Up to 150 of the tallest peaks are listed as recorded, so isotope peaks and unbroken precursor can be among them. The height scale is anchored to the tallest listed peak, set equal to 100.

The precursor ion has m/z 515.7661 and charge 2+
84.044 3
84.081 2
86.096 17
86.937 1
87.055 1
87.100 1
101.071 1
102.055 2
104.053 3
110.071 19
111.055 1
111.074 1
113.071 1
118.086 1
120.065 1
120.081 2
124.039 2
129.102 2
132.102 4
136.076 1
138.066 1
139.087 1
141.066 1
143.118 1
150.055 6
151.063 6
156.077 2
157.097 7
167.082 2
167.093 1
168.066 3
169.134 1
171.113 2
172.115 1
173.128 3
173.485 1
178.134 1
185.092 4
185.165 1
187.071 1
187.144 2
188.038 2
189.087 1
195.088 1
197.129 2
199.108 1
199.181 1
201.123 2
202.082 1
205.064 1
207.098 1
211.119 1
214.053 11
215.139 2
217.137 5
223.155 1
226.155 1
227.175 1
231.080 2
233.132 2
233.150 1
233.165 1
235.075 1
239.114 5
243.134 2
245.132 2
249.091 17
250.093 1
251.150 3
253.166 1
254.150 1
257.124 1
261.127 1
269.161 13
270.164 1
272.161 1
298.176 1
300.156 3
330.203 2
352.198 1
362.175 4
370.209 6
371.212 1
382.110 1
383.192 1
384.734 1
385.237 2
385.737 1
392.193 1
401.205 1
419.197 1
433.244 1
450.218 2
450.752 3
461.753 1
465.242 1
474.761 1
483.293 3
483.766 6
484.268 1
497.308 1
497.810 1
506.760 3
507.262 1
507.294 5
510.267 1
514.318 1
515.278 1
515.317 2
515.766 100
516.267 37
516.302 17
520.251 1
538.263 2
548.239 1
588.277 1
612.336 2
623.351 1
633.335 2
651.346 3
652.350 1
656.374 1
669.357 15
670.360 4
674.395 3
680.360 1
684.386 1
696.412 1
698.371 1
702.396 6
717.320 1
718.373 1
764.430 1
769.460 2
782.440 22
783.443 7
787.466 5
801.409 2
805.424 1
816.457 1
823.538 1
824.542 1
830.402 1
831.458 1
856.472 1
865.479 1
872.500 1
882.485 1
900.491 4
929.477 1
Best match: TM[+15.9949]LGEITHL (99%)
Modified residues: oxidation on M2 | Backbone bonds with an ion: 8 of 8 | From protein: Protein MTSS 2 (MTSS2, Q765P7) | Location: 213-221 | Taxon: Homo sapiens | Neutral mass: 1029.518 Da | Residues the ladder does not order: none
Peak identities:
132.102	y1
269.161	y2
370.209	y3
483.293	y4
612.336	y5
669.357	y6
782.440	y7
929.477	y8
465.242	y8^2+
249.091	b2
362.175	b3
419.197	b4
548.239	b5
450.218	b8^2+
251.150	y2-H2O
352.198	y3-H2O
651.346	y6-H2O
764.430	y7-H2O
865.479	y8-CH4SO
433.244	y8-CH4SO^2+
185.092	b2-CH4SO
231.080	b2-H2O
298.176	b3-CH4SO
698.371	b7-CH4SO
483.766	precursor-CH4SO^2+
506.760	precursor-H2O^2+
515.766	precursor^2+
143.118	LG-CO internal
171.113	LG internal
187.071	GE internal
187.144	IT-CO internal
197.129	IT-H2O internal
211.119	TH-CO internal
215.139	IT internal
233.132	M[+15.9949]L-CO internal
239.114	TH internal
243.134	EI internal
261.127	M[+15.9949]L internal
300.156	LGE internal
401.205	GEIT internal
84.044	immonium E-H2O
86.096	immonium L/I
102.055	immonium E
104.053	immonium M
110.071	immonium H
87.100	immonium L/I isotope
111.074	immonium H isotope
250.093	b2 isotope
270.164	y2 isotope
371.212	y3 isotope
484.268	precursor-CH4SO^2+ isotope
507.262	precursor-H2O^2+ isotope
516.267	precursor^2+ isotope
652.350	y6-H2O isotope
670.360	y6 isotope
783.443	y7 isotope

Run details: Species of origin: Homo sapiens. Sample conditions: run type: fraction series; strain: SK-N-MC expressing HLA-A*02:01; material: cells; health: Ewing sarcoma; treatment: interferon gamma; dose: 100 IU/mL; time: 24 h; extract: HLA class I peptides (bb7.2 immunoprecipitation); fraction: 10. No protease step here; the peptides were measured undigested. Run on Orbitrap Fusion, fragmented with HCD.